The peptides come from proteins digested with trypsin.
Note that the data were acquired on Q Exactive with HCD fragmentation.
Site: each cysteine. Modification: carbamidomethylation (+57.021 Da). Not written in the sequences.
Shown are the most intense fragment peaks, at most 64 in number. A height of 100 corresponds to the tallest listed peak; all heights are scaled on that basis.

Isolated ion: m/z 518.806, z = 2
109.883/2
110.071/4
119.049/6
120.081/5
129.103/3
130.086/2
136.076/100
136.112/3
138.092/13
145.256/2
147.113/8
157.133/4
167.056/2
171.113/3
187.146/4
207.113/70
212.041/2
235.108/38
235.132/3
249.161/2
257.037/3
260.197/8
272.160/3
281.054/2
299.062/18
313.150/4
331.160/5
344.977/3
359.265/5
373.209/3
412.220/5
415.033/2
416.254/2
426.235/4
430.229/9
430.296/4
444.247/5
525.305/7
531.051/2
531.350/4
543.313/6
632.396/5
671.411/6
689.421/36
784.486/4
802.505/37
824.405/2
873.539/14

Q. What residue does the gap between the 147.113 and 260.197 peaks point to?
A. The spacing comes out at 113.084. That corresponds to leucine or isoleucine (L/I), residue mass 113.084.

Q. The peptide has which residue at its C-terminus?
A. Lysine (K).

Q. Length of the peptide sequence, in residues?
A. Residues: 10.

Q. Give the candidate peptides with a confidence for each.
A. YALGTTAVLK
Match probability: 99%

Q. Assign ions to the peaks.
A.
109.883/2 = unassigned
110.071/4 = unassigned
119.049/6 = unassigned
120.081/5 = unassigned
129.103/3 = y1-H2O
130.086/2 = y1-NH3
136.076/100 = Imm-Y
136.112/3 = unassigned
138.092/13 = unassigned
145.256/2 = unassigned
147.113/8 = y1
157.133/4 = unassigned
167.056/2 = unassigned
171.113/3 = internal LG
187.146/4 = unassigned
207.113/70 = a2
212.041/2 = unassigned
235.108/38 = b2
235.132/3 = unassigned
249.161/2 = unassigned
257.037/3 = unassigned
260.197/8 = y2
272.160/3 = internal LGT
281.054/2 = unassigned
299.062/18 = unassigned
313.150/4 = unassigned
331.160/5 = internal GTTA
344.977/3 = unassigned
359.265/5 = y3
373.209/3 = internal LGTT
412.220/5 = unassigned
415.033/2 = unassigned
416.254/2 = unassigned
426.235/4 = unassigned
430.229/9 = unassigned
430.296/4 = unassigned
444.247/5 = unassigned
525.305/7 = unassigned
531.051/2 = unassigned
531.350/4 = y5
543.313/6 = unassigned
632.396/5 = y6
671.411/6 = y7-H2O
689.421/36 = y7
784.486/4 = y8-H2O
802.505/37 = y8
824.405/2 = unassigned
873.539/14 = y9

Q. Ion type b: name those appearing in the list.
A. b2.

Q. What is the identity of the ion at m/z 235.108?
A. m/z 235.108: b2, the first 2 residues (YA), charge 1+.

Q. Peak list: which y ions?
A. y1, y2, y3, y5, y6, y7, y8 and y9.